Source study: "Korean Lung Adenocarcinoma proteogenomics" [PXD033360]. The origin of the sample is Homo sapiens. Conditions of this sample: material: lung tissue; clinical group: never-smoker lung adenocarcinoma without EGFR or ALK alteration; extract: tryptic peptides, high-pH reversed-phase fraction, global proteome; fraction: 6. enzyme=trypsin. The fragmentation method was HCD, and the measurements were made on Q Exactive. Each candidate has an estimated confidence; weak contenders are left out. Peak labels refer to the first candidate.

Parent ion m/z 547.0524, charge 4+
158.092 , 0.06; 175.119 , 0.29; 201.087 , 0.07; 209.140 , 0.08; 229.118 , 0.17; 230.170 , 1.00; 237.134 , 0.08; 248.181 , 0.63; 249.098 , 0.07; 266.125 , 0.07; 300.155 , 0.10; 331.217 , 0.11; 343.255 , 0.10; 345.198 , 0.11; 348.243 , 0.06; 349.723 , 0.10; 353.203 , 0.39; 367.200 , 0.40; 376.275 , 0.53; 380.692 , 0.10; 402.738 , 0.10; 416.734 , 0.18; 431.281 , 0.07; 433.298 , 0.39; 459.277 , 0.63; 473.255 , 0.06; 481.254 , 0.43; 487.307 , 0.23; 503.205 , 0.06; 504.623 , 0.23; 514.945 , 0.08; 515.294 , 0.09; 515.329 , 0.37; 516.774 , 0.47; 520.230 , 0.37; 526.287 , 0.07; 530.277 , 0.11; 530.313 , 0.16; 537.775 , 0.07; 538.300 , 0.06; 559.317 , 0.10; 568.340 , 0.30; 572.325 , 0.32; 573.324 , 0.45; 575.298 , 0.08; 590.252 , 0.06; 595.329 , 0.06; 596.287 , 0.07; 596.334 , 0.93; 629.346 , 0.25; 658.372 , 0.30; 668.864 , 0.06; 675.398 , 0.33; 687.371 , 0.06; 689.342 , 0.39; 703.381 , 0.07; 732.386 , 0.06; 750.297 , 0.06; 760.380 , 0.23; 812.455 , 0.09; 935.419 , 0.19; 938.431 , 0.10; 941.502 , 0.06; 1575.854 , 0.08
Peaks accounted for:
* 201.087 = int EA
* 209.140 = int HV-CO
* 229.118 = int VE
* 230.170 = cleaved tag
* 237.134 = int HV
* 266.125 = int QH
* 300.155 = int VEA
* 331.217 = b1
* 367.200 = b4²⁺
* 376.275 = y1
* 416.734 = b5²⁺
* 431.281 = a2
* 433.298 = y2
* 459.277 = b2
* 481.254 = b6²⁺
* 516.774 = b7²⁺
* 530.313 = y3-NH3
* 568.340 = a3
* 596.334 = b3
* 658.372 = y4-NH3
* 675.398 = y4
* 687.371 = b10²⁺
* 812.455 = y5
* 941.502 = y6
Suggested sequence: (tmt)-TQHHVEALVEHQNGK(tmt) (prob. 0.99)
Modifications: a TMT 6/10/11-plex tag on the N-terminus and a TMT 6/10/11-plex tag on K15; Elemental formula: C89[13C]8H155N27[15N]2O28; Monoisotopic mass: 2184.1805 Da; Mass error: -0.0 ppm; Share of listed intensity explained: 52%; Cleavages seen: 12 of 14; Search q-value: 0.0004; Species: Homo sapiens